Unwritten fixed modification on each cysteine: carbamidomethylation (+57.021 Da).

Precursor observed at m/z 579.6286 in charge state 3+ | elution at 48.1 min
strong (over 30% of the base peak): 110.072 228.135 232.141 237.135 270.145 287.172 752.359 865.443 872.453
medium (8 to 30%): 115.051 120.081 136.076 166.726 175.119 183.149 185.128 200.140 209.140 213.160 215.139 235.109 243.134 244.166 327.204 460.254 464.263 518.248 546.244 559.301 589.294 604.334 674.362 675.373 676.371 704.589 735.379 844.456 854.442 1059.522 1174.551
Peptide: [+43.0058]-ALVHVDGHLYELDGR
Confidence in the match: 99%
Modified residues: carbamylation on the N-terminus; Calculated monoisotopic mass: 1735.8642 Da; Intensity explained: 61%; Source protein: Ubiquitin carboxyl-terminal hydrolase isozyme L3 (UCHL3, P15374); Residues: 172-186; Species: Homo sapiens
Peak annotations: imm(H) = 110.072, b1 = 115.051, imm(Y) = 136.076, y1 = 175.119, a2 = 200.140, VH-CO internal = 209.140, LV internal = 213.160, EL-CO internal = 215.139, b2 = 228.135, y2 = 232.141, VH internal = 237.135, EL internal = 243.134, b3 = 327.204, y4 = 460.254, b4 = 464.263, y5 = 589.294, b7 = 735.379, y6 = 752.359, y7 = 865.443, y9 = 1059.522, y10 = 1174.551

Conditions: The sample material stems from Homo sapiens. Experimental condition: clinical group: histologically normal; time: adult; material: monocytes; extract: basic reversed-phase peptide fractionation; method: basic reversed-phase fractionation, LTQ Orbitrap Velos; fraction: 06. Which fragmentation method? HCD.